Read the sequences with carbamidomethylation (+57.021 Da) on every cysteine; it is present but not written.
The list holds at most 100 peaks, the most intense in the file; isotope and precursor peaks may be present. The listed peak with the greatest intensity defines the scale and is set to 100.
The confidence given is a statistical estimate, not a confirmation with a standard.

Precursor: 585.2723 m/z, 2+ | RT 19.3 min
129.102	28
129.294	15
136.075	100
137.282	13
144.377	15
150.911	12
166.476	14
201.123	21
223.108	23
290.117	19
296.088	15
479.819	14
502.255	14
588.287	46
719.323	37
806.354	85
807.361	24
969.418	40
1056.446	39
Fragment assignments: y(5) (588.29), y(6) +M (719.32), y(7) +S (806.35), y(8) +Y (969.42), y(9) +S (1056.45), b(2) +IS (201.12), immonium Y (136.08), y(7) M+1 (807.36)
Shortlist:
- ISYSMGNNQR (prob. 0.99)
PTMs: none; Chemical formula: C47H76N16O17S; Mass error: +0.5 ppm; Bonds covered: 5 of 9; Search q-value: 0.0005; Precursor neutral mass: 1168.530 Da; Residues the ladder does not order: G6-R10

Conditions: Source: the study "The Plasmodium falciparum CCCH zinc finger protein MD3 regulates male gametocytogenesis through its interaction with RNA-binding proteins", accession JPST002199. The study asks how the CCCH zinc finger protein MD3 controls male gametocyte development in Plasmodium falciparum. Proximity labelling (BioID) of MD3 in gametocytes, followed by mass spectrometry of the biotinylated proteins, was used to map its interaction network. Recorded for this sample: organism: Plasmodium falciparum. Cleaved with trypsin. Acquired with HCD fragmentation.